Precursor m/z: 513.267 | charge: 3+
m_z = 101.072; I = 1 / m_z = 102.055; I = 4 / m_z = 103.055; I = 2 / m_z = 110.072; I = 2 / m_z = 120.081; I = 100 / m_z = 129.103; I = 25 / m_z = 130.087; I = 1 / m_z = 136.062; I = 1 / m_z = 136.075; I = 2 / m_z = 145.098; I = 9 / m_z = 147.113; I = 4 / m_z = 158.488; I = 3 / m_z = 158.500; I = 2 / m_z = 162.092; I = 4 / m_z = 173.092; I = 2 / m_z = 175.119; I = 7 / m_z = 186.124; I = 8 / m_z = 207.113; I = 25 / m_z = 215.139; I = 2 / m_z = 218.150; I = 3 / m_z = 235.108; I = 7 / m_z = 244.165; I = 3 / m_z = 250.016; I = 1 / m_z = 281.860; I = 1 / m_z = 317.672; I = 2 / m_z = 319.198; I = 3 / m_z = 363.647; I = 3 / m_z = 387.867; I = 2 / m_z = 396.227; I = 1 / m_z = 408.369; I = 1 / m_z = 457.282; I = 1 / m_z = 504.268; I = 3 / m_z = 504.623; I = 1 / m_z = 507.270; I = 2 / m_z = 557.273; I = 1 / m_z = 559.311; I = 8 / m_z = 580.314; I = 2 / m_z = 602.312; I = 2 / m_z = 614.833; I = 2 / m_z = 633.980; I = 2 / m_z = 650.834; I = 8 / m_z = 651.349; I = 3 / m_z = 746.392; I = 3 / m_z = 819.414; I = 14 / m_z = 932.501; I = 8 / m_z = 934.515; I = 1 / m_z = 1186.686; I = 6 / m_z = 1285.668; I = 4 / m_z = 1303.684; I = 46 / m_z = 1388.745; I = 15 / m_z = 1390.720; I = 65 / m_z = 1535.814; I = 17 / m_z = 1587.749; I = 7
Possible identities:
1) FSGEGKLSNGELTAK	confident, 99%
Modified residues: none
Calculated monoisotopic mass: 1536.7784 Da
Matched intensity: 75%
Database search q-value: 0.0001
Protein: Heat shock protein HslJ (hslJ, P52644)
Location: 70-84
Neutral mass: 1536.779 Da
Fragment assignments: 120.081 F immonium; 1390.720 y14; 1303.684 y13; 207.113 a2; 129.103 y1-H2O; 819.414 y8; 145.098 internal TA-CO; 559.311 y11++; 932.501 y9; 186.124 internal GK; 235.108 b2; 102.055 E immonium; 147.113 y1; 1285.668 y13-H2O; 319.198 y3; 218.150 y2; 614.833 y12-H2O++; 173.092 internal TA; 215.139 internal LT; 130.087 y1-NH3

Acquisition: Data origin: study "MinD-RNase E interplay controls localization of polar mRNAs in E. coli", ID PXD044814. The sample was taken from Escherichia coli. Sample conditions: strain: chi1488 (minicell-producing); material: minicells (cell poles); extract: anti-GFP pull-down of MS2-GFP-bound RNA, on-bead tryptic digest. Peptides were produced with trypsin as the protease. Instrument used: Q Exactive Plus. Multiply charged fragments may be listed at their singly charged m/z, since the data were charge-deconvoluted.